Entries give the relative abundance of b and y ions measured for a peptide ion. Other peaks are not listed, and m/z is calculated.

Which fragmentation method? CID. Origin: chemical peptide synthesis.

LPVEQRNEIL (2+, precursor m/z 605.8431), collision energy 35
211.14 | 5 = b2 / 245.19 | 4 = y2 / 310.21 | 4 = b3 / 419.23 | 3 = b7 2+ / 439.26 | 6 = b4 /
483.75 | 100 = b8 2+ / 500.77 | 2 = y8 2+ / 540.30 | 93 = b9 2+ / 549.30 | 64 = y9 2+ / 567.31 | 3 = b5 /
644.37 | 6 = y5 / 723.41 | 3 = b6 / 772.43 | 13 = y6 / 837.46 | 3 = b7 / 901.47 | 18 = y7 /
966.50 | 22 = b8 / 1000.54 | 16 = y8 / 1079.58 | 4 = b9 / 1097.59 | 3 = y9

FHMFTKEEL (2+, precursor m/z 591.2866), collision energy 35
261.14 | 1 = y2 / 285.13 | 74 = b2 / 390.19 | 1 = y3 / 416.18 | 37 = b3 / 461.22 | 3 = b7 2+ /
518.28 | 52 = y4 / 525.74 | 54 = b8 2+ / 563.24 | 11 = b4 / 619.33 | 13 = y5 / 664.29 | 7 = b5 /
766.40 | 50 = y6 / 792.39 | 6 = b6 / 897.44 | 100 = y7 / 921.43 | 4 = b7 / 1050.47 | 3 = b8

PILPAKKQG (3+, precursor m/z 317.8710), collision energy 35
204.10 | 6 = y2 / 211.14 | 24 = b2 / 230.65 | 4 = y4 2+ / 266.17 | 1 = y5 2+ / 310.71 | 2 = b6 2+ /
324.23 | 17 = b3 / 332.19 | 9 = y3 / 371.23 | 100 = y7 2+ / 374.76 | 8 = b7 2+ / 421.28 | 6 = b4 /
427.78 | 50 = y8 2+ / 460.29 | 15 = y4 / 492.32 | 7 = b5 / 531.32 | 8 = y5 / 628.38 | 13 = y6

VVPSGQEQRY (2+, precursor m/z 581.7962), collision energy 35
199.14 | 1 = b2 / 482.73 | 100 = y8 2+ / 491.26 | 3 = b9 2+ / 964.45 | 7 = y8

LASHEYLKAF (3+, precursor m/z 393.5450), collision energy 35
166.09 | 2 = y1 / 185.13 | 9 = b2 / 237.12 | 3 = y2 / 269.63 | 2 = b5 2+ / 365.22 | 4 = y3 /
385.71 | 3 = y6 2+ / 409.22 | 2 = b4 / 454.24 | 3 = y7 2+ / 478.30 | 3 = y4 / 497.75 | 70 = y8 2+ /
507.27 | 3 = b9 2+ / 533.27 | 100 = y9 2+ / 641.37 | 2 = y5 / 770.41 | 2 = y6

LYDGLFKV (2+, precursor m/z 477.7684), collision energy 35
246.18 | 7 = y2 / 277.15 | 30 = b2 / 392.18 | 12 = b3 / 393.25 | 13 = y3 / 419.23 | 19 = b7 2+ /
449.20 | 3 = b4 / 506.33 | 2 = y4 / 562.29 | 10 = b5 / 563.36 | 16 = y5 / 678.38 | 100 = y6 /
709.36 | 22 = b6 / 837.45 | 23 = b7 / 841.45 | 10 = y7

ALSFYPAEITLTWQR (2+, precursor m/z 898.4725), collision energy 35
303.18 | 2 = y2 / 489.26 | 7 = y3 / 582.29 | 11 = b5 / 590.30 | 18 = y4 / 607.83 | 6 = y10 2+ /
689.36 | 8 = y11 2+ / 703.39 | 6 = y5 / 750.38 | 1 = b7 / 762.90 | 3 = y12 2+ / 804.44 | 15 = y6 /
806.41 | 5 = y13 2+ / 879.42 | 3 = b8 / 917.52 | 9 = y7 / 992.51 | 5 = b9 / 1046.56 | 4 = y8 /
1093.56 | 3 = b10 / 1117.60 | 3 = y9 / 1206.64 | 5 = b11 / 1214.65 | 100 = y10 / 1307.69 | 3 = b12 /
1377.72 | 10 = y11

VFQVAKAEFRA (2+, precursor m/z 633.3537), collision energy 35
246.16 | 4 = y2 / 247.14 | 13 = b2 / 375.20 | 52 = b3 / 393.22 | 66 = y3 / 446.26 | 8 = y8 2+ /
474.27 | 15 = b4 / 510.29 | 45 = y9 2+ / 510.78 | 9 = b9 2+ / 522.27 | 22 = y4 / 545.31 | 32 = b5 /
583.82 | 58 = y10 2+ / 588.83 | 100 = b10 2+ / 593.30 | 74 = y5 / 673.40 | 3 = b6 / 721.40 | 68 = y6 /
744.44 | 2 = b7 / 792.44 | 92 = y7 / 873.48 | 33 = b8 / 891.50 | 32 = y8 / 1019.56 | 28 = y9 /
1020.55 | 13 = b9

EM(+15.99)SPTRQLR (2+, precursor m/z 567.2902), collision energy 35
175.12 | 15 = y1 / 385.74 | 15 = y6 2+ / 416.26 | 15 = y3 / 429.25 | 15 = y7 2+ / 480.23 | 10 = b8 2+ /
502.77 | 100 = y8 2+ / 718.32 | 10 = b6 / 959.46 | 30 = b8